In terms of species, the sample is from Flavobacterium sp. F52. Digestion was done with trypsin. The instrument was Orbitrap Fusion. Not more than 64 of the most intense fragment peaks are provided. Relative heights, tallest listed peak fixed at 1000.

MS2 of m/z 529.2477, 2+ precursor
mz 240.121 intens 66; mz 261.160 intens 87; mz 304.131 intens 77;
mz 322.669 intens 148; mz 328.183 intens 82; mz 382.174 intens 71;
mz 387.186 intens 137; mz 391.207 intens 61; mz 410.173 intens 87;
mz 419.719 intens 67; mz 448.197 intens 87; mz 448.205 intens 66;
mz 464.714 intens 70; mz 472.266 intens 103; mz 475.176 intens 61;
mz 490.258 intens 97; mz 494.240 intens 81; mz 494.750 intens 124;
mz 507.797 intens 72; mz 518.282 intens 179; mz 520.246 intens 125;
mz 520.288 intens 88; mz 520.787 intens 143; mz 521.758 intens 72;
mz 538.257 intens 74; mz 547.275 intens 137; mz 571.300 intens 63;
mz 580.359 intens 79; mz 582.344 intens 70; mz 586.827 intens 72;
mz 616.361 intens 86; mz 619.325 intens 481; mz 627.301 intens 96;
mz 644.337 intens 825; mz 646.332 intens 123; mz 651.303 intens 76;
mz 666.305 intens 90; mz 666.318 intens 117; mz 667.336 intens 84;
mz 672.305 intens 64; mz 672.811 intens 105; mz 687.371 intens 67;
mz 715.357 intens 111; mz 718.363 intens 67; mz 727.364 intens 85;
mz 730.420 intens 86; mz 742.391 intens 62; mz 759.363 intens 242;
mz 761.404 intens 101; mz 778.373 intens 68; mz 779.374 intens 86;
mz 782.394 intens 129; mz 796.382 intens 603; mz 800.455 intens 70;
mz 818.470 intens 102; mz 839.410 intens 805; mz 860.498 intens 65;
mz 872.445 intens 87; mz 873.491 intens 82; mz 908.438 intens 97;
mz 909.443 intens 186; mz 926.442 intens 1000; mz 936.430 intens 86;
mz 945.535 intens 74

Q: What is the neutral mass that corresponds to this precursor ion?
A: Neutral mass = 2 × (m/z − 1.00728) = 1056.481 Da.

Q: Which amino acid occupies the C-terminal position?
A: Lysine (K).

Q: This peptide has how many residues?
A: A total of 9 residues.

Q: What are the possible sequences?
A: MSGYTIEEK
Assignment confidence: 99%
Alternatives: none found

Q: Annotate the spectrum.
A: {"y3-H2O": 387.186, "y4": 518.282, "p-H2O^2+": 520.246, "y5": 619.325, "y6": 782.394, "y7": 839.410, "y8-H2O": 908.438, "y8": 926.442}

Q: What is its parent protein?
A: Lon protease (lon, A0ABY0LMJ4, Flavobacterium anhuiense), residues 525 to 533; it is shared, with other genes numbering 1.

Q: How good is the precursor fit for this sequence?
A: Calculated m/z 529.2472 implies an error of +1.0 ppm.

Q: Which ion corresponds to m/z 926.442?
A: The identity of the m/z 926.442 peak is y8: the last 8 residues (SGYTIEEK), charge 1+.